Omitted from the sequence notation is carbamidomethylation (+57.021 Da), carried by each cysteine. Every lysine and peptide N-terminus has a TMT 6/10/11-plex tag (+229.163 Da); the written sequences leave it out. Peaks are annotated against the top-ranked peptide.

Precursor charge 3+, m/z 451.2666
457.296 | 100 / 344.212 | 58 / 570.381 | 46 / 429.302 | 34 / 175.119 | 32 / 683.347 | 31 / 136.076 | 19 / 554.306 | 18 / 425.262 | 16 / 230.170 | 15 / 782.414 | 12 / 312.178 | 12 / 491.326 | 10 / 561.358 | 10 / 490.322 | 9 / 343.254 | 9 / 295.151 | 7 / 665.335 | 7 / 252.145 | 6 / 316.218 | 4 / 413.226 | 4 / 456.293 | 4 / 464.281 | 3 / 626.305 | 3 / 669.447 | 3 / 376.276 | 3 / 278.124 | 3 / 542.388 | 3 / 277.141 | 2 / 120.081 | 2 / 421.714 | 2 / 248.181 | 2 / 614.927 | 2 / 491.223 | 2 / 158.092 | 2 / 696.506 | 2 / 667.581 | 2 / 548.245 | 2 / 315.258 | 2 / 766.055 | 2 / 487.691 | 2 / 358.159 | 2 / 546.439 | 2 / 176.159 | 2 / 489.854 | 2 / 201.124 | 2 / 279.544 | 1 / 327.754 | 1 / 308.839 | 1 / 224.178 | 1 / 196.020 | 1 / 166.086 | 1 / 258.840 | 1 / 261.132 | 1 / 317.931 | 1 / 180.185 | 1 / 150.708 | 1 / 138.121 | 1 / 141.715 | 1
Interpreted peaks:
mz,ion
175.119,y1 +R
312.178,y2 +H
425.262,y3 +I
554.306,y4 +E
683.347,y5 +E
782.414,y6 +V
344.212,b1 +N
457.296,b2 +L
570.381,b3 +L
669.447,b4 +V
158.092,y1-NH3
295.151,y2-NH3
665.335,y5-H2O
316.218,a1
429.302,a2
542.388,a3
358.159,int VEE
230.170,cleaved tag
Candidates, best first:
1. NLLVEEIHR (confident)
PTMs: only the fixed ones
Chemical formula: C57[13C]4H103N16[15N]O17
Theoretical neutral mass: 1350.7822 Da
Source protein: Costars family protein ABRACL (ABRACL, Q9P1F3)
Residues: 8-16
Observed mass: 1350.778 Da

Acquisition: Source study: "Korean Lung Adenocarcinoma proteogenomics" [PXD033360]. Species: Homo sapiens. The peptides result from digestion with trypsin. Precursors were fragmented using HCD; instrument: Q Exactive.